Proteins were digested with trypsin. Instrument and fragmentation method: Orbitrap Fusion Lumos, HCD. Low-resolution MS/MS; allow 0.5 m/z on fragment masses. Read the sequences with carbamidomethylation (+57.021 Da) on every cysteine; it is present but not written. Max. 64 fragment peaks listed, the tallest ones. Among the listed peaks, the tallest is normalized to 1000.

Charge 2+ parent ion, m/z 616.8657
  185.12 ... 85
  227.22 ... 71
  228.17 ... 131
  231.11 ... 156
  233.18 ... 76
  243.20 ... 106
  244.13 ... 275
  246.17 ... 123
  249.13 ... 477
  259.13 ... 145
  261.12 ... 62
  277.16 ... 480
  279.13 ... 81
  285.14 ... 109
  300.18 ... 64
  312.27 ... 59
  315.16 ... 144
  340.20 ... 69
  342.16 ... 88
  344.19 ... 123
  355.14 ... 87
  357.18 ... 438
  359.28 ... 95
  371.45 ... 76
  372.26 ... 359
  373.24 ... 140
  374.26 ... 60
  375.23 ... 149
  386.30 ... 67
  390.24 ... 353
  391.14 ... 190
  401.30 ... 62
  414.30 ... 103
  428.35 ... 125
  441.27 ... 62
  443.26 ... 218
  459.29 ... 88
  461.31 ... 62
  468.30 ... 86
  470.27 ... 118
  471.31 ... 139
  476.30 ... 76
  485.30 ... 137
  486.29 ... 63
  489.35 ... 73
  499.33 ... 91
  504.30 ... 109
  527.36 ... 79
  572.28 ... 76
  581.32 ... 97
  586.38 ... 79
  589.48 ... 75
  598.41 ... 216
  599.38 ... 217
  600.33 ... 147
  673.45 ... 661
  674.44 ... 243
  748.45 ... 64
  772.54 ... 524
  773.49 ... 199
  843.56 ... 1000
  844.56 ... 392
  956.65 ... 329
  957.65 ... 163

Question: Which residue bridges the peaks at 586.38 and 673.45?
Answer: The peaks are 87.07 apart, matching serine (S) with residue mass 87.03.

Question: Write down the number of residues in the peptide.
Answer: 11 residues in total.

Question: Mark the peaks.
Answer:
| m/z | ion |
|---|---|
| 246.17 | y2 |
| 359.28 | y3 |
| 586.38 | y5 |
| 673.45 | y6 |
| 772.54 | y7 |
| 843.56 | y8 |
| 956.65 | y9 |
| 277.16 | b2 |
| 390.24 | b3 |
| 461.31 | b4 |
| 228.17 | y2-H2O |
| 259.13 | b2-H2O |
| 372.26 | b3-H2O |
| 443.26 | b4-H2O |
| 249.13 | a2 |
| 674.44 | y6 M+1 |
| 773.49 | y7 M+1 |
| 844.56 | y8 M+1 |
| 957.65 | y9 M+1 |

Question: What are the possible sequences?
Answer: EFIAVSNLIVK
Estimated probability: 99%

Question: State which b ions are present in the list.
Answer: b2, b3 and b4.

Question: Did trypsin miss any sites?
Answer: Count: 0.